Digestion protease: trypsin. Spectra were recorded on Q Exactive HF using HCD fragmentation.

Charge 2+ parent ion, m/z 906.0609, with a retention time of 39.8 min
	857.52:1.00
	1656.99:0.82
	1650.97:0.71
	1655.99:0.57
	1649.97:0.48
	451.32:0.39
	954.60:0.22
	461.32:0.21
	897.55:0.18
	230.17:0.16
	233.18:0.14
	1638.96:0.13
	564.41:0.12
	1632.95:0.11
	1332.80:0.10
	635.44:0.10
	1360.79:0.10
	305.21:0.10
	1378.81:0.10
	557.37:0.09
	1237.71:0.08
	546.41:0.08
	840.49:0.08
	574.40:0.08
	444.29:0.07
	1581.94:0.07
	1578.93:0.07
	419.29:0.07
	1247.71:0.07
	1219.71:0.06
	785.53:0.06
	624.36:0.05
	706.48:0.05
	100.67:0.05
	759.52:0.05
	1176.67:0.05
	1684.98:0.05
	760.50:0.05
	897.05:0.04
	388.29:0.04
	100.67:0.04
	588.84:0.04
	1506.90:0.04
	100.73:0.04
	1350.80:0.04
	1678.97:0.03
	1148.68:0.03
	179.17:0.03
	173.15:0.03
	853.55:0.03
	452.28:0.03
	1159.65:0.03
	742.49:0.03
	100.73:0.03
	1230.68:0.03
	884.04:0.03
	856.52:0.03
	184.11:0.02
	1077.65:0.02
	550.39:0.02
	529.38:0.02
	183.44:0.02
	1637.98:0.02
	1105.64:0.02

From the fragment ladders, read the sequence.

The precursor at m/z 906.0609 with charge 2+ has a neutral mass of 1810.107 Da.

y ions, from the C-terminus, starting at water plus a proton (19.018):
y1 451.32: +432.30 = K(+304.21)
y2 564.41: +113.09 = L/I
y3 635.44: +71.03 = A
y4 706.48: +71.04 = A
y5 853.55: +147.07 = F
y6 954.60: +101.05 = T
y? 1237.71: +283.11 = a stretch of undetermined residues
y? 1350.80: +113.09 = L/I
What is left from the last y ion to MH+: 460.31 = R with the terminal +304.21

b ions read from the N-terminal end; the starting point is a proton (1.007):
b1 461.32: +460.31 = R with the terminal +304.21
b2 574.40: +113.08 = L/I
b4 742.49: +168.09 = a gap, perhaps A + P
b5 857.52: +115.03 = D
b7 1105.64: +248.12 = a gap, perhaps F + T
b8 1176.67: +71.03 = A
b9 1247.71: +71.04 = A
b10 1360.79: +113.08 = L/I
MH+ minus water minus the last b ion: 432.31 = K(+304.21)

That gives [TMTpro]-RL{168.09}DTFAALK[TMTpro]; these steps do not settle the rest. Read L as L or I.

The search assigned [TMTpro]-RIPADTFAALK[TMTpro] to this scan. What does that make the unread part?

PA weighs 168.090, for the gap of 168.09.
Whole peptide: calculated 1810.096 Da, measured 1810.107.

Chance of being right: 0.99
Fragment matches: b5 at 857.52; y1 at 451.32; y6 at 954.60; b1 at 461.32; p-NH3++ at 897.55; y2 at 564.41; a10 at 1332.80; y3 at 635.44; b10 at 1360.79; tag ion at 305.21; b2-NH3 at 557.37; y9 at 1237.71; a2 at 546.41; b5-NH3 at 840.49; b2 at 574.40; b9 at 1247.71; y9-H2O at 1219.71; b9++ at 624.36; y4 at 706.48; b8 at 1176.67; p-H2O++ at 897.05; b8++ at 588.84; y10 at 1350.80; a8 at 1148.68; y5 at 853.55; b8-NH3 at 1159.65; b4 at 742.49; b9-NH3 at 1230.68; b7 at 1105.64